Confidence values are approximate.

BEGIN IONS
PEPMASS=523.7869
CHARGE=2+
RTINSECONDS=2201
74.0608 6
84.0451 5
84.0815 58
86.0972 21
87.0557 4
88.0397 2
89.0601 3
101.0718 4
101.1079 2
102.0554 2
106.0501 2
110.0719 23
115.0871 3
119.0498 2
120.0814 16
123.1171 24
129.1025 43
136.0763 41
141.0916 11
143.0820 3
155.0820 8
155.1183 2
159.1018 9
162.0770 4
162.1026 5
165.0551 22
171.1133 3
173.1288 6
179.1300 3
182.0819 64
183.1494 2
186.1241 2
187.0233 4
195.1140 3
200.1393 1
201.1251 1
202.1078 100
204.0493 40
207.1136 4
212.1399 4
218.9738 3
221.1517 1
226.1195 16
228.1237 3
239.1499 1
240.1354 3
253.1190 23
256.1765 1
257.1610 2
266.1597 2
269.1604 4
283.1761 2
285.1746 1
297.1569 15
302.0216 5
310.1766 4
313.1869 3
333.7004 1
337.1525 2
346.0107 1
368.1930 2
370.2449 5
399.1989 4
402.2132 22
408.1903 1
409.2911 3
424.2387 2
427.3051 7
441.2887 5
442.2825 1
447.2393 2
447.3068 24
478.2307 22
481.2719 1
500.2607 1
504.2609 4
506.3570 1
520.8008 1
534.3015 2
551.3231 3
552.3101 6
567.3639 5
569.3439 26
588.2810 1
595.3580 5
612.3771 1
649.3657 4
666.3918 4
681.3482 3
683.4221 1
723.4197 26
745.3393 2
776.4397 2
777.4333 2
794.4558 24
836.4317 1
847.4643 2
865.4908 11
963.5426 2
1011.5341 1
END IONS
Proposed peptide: KQIAQPGAAY [firm, 99%]
Calculated mass: 1045.5556 Da
Mass error: +3.4 ppm
Explained intensity: 44%
Cleavages seen: 8 of 9
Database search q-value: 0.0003
Protein: CWF19-like protein 1 (CWF19L1, Q69YN2)
Position in protein: 457-466
Observed mass: 1045.559 Da
Stretches of unproven order: K1-Q2
Assignments: 84.0451 -> immonium Q-NH3, 84.0815 -> immonium K-NH3, 86.0972 -> immonium L/I, 101.0718 -> immonium Q, 101.1079 -> a1, 136.0763 -> immonium Y, 182.0819 -> y1, 226.1195 -> internal-PGA, 239.1499 -> b2-H2O, 240.1354 -> b2-NH3, 253.1190 -> y2, 257.1610 -> b2, 285.1746 -> b5^2+, 297.1569 -> internal-AQP, 313.1869 -> internal-QIA, 333.7004 -> b6^2+, 370.2449 -> b3, 424.2387 -> b9-H2O^2+, 441.2887 -> b4, 478.2307 -> y5, 551.3231 -> b5-H2O, 552.3101 -> b5-NH3, 569.3439 -> b5, 649.3657 -> b6-NH3, 666.3918 -> b6, 723.4197 -> b7, 776.4397 -> b8-H2O, 777.4333 -> b8-NH3, 794.4558 -> b8, 865.4908 -> b9

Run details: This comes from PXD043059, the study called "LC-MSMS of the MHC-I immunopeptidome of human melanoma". The sample material stems from Homo sapiens. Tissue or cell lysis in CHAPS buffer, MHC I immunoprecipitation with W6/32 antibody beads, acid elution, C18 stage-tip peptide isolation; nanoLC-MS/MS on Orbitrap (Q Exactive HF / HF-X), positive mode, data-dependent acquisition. The sample: extract: MHC class I immunoprecipitated peptides. Protease digestion: not performed.